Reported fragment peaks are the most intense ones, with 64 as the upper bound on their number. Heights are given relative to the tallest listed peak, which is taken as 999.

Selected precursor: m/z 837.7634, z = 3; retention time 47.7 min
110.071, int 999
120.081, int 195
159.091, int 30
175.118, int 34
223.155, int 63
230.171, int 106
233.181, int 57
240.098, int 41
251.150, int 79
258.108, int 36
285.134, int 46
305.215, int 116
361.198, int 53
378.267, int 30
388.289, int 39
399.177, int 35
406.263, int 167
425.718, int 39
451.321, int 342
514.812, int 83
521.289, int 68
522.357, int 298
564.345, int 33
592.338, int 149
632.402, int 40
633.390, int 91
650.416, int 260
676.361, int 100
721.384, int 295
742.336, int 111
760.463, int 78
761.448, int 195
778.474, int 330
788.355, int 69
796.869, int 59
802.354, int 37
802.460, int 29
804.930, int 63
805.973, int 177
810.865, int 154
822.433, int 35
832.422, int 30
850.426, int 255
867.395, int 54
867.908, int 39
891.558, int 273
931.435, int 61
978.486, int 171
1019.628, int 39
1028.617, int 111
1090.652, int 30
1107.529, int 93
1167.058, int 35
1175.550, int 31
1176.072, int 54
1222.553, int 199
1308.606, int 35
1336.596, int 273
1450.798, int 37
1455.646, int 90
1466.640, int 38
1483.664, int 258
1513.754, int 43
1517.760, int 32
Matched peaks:
451.321 y1+
522.357 y2+
650.416 y3+
778.474 y4+
891.558 y5+
1028.617 y6+
514.812 y6++
406.263 b1+
592.338 b2+
721.384 b3+
850.426 b4+
978.486 b5+
1107.529 b6+
1222.553 b7+
1336.596 b8+
1483.664 b9+
810.865 b10++
931.435 b12++
632.402 y3-H2O+
633.390 y3-NH3+
760.463 y4-H2O+
761.448 y4-NH3+
822.433 y11-H2O++
832.422 b4-H2O+
1466.640 b9-NH3+
802.354 b10-NH3++
378.267 a1+
564.345 a2+
1308.606 a8+
223.155 internal-HL-CO
240.098 internal-EQ-H2O
251.150 internal-HL
258.108 internal-EQ
285.134 internal-FH
399.177 internal-NFH
110.071 H immonium
120.081 F immonium
159.091 W immonium
305.215 tag ion
Plausible peptides: {"[TMTpro]-TWEEQEDNFHLQQAK[TMTpro]": "99%"}
Modifications: a TMTpro tag on the N-terminus and a TMTpro tag on K15 | Chemical formula: C99[13C]14H169N25[15N]4O35 | Calculated monoisotopic mass: 2510.2687 Da | Intensity explained: 80% | Cleavages seen: 14 of 14 | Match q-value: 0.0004 | Protein match: Splicing factor Cactin (CACTIN, Q8WUQ7) | Residues: 279-293 | Protein's organism: Homo sapiens | Measured neutral mass: 2510.268 Da

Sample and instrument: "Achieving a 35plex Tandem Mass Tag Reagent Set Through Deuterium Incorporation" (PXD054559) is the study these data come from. The origin of the sample is Homo sapiens. Digestion: trypsin. Fragmentation by HCD.